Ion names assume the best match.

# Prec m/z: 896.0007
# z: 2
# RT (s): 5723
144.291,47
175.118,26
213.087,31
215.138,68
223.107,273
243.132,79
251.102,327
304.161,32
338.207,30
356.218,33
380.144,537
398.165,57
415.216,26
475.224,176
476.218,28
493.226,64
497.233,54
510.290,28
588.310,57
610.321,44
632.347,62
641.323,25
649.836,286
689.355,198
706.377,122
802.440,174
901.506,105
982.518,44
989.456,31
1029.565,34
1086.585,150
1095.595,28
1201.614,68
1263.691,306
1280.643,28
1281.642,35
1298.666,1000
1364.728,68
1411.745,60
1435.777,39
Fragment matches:
1263.691: y_12
243.132: b_2
215.138: a_2
1364.728: y_13
632.347: y_12++
982.518: y_9
1435.777: y_14
356.218: b_3
338.207: b_3-H2O
510.290: b_5-H2O
1095.595: y_10
Best candidate: EILATPALTQYTIASAK
Certainty: 0.90
Formula: C81H135N19O26; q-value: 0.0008; Protein match: Cbb3-type cytochrome c oxidase subunit (ccoP, A0A9E4P4G9)

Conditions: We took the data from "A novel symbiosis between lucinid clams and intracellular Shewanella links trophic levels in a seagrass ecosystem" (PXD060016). Recorded for this sample: organism: Loripes orbiculatus with symbionts (Candidatus Thiodiazotropha taylori, Shewanella sp.); material: gill tissue; setting: intertidal seagrass sediment. The proteins underwent trypsin digestion. For these measurements the instrument was Q Exactive HF and fragmentation was done by HCD.